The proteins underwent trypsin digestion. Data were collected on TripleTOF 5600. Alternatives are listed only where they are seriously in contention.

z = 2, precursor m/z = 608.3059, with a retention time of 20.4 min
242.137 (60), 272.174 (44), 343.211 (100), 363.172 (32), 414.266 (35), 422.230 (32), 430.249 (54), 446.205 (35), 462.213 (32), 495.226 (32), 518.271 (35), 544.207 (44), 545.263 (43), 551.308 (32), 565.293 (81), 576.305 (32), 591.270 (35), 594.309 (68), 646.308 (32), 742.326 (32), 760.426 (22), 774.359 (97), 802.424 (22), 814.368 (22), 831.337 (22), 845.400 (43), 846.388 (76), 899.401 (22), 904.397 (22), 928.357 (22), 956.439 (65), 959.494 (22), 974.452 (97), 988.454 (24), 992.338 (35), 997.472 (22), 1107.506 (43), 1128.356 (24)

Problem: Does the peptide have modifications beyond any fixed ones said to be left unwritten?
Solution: No modification to report.

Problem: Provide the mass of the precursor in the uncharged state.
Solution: (m/z − 1.00728) × 2 = 1214.597 Da.

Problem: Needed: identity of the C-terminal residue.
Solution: R = arginine.

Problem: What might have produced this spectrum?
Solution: {"LQQAETDSAPR": "fairly confident, 90%"}

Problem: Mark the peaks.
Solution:
272.17: y2
343.21: y3
430.25: y4
545.26: y5
646.31: y6
846.39: y8
956.44: y9-H2O
974.45: y9

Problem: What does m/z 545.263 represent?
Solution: m/z 545.263 is labelled y5, which refers to the last 5 residues (DSAPR), charge 1+.

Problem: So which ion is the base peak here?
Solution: The peak at m/z 343.211 is y3: the last 3 residues (APR), charge 1+.